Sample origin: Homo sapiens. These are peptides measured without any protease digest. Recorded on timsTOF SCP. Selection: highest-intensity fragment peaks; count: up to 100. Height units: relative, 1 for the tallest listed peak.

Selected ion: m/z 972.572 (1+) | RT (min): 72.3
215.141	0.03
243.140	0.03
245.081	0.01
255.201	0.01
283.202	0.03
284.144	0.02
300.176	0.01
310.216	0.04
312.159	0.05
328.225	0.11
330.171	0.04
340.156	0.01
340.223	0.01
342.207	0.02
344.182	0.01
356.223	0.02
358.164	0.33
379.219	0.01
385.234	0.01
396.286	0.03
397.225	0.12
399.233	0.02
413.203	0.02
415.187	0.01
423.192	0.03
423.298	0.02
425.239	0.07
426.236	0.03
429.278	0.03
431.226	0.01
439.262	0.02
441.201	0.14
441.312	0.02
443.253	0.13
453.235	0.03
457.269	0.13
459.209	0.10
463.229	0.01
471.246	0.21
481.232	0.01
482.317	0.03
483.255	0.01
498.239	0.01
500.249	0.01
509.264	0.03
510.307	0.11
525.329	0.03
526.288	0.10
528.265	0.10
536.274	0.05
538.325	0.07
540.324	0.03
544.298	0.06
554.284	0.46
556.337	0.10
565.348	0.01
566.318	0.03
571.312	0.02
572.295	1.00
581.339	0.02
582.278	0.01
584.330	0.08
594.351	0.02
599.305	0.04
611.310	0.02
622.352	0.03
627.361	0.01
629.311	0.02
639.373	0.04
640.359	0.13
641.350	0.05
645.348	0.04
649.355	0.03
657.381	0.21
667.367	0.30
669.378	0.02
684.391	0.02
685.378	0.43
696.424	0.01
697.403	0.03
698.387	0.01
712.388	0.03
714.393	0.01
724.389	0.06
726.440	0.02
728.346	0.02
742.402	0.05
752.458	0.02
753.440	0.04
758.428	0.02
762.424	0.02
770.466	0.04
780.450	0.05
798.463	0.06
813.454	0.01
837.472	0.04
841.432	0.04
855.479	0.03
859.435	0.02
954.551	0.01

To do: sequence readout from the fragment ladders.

Given a precursor m/z of 972.572 and a charge of 1+, the neutral mass equals 971.565 Da.

b ladder (N-terminus first), start = proton (1.007):
b2 215.141: +214.134 = a gap that could be L/I + T
b3 328.225: +113.084 = L/I
b4 457.269: +129.044 = E
b5 572.295: +115.026 = D
b6 685.378: +113.083 = L/I
b7 798.463: +113.085 = L/I
b8 855.479: +57.016 = G
From the last b ion up to MH+ less water: 99.08 = V

These singly charged ions give only part of the sequence: (214.134 Da)LEDLLGV. Any L could be I.

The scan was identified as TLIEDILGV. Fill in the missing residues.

- TL: calculated 214.132, observed 214.134
Total: 971.554 Da calculated, 971.565 Da from the precursor.

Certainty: secure, 99%
Identified fragments:
  645.35 y6
  758.43 y7
  215.14 b2
  328.23 b3
  457.27 b4
  572.30 b5
  685.38 b6
  798.46 b7
  855.48 b8
  439.26 b4-H2O
  554.28 b5-H2O
  667.37 b6-H2O
  780.45 b7-H2O
  837.47 b8-H2O
  429.28 a4
  544.30 a5
  657.38 a6
  770.47 a7
  954.55 prec-H2O
  245.08 int. ED
  340.16 int. IED-H2O
  342.21 int. DIL
  356.22 int. LIE
  358.16 int. IED
  471.25 int. LIED